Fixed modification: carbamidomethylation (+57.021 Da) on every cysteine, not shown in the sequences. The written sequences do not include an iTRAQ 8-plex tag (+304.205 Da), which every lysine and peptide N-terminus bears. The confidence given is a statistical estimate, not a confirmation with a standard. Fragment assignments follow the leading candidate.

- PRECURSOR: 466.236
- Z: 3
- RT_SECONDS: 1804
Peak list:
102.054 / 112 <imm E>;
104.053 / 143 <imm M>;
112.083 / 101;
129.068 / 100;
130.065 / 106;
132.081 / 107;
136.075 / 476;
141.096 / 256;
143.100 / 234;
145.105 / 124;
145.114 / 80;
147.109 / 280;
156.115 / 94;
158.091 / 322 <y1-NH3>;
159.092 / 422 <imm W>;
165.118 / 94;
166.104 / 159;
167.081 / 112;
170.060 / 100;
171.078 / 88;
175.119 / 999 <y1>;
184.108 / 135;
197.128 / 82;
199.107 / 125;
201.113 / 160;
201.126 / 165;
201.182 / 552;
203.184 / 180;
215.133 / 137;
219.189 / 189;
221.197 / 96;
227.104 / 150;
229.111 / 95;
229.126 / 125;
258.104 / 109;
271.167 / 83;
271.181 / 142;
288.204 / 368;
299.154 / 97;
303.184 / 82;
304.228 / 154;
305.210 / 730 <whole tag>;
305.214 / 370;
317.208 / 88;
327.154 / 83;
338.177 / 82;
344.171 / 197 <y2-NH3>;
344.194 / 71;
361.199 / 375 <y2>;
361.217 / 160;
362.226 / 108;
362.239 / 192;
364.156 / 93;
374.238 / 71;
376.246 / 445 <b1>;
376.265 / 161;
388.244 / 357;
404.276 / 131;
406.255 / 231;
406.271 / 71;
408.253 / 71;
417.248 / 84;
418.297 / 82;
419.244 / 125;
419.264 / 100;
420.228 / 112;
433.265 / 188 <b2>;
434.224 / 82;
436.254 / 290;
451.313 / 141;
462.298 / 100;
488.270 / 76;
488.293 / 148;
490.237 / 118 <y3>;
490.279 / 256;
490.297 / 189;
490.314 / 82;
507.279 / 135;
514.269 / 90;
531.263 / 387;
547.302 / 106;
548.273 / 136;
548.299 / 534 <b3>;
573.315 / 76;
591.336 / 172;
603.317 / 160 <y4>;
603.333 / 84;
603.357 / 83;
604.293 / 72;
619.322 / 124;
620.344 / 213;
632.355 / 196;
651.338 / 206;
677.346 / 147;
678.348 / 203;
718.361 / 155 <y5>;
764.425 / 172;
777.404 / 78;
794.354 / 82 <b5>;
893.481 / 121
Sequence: AGDMDLEWR (firm)
Modified residues: only the fixed ones
Explained intensity: 28%
Bond coverage: 8 of 8
Source protein: Sema domain-containing protein (PLXNA1, A0ABI7X2V3)
Protein's organism: Felis catus
Neutral mass: 1395.686 Da
Order taken from the database: none

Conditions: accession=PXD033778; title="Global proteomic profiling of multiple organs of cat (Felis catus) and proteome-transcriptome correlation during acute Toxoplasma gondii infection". Sample source (organism): Felis catus. Tissue lysed in urea/thiourea, trypsin digestion, 8-plex iTRAQ labelling, SCX into 20 fractions, nanoLC on C18, TripleTOF 5600 data-dependent acquisition. The sample: time: 7 days post-infection. For digestion, trypsin was used. MS/MS acquired on TripleTOF 5600.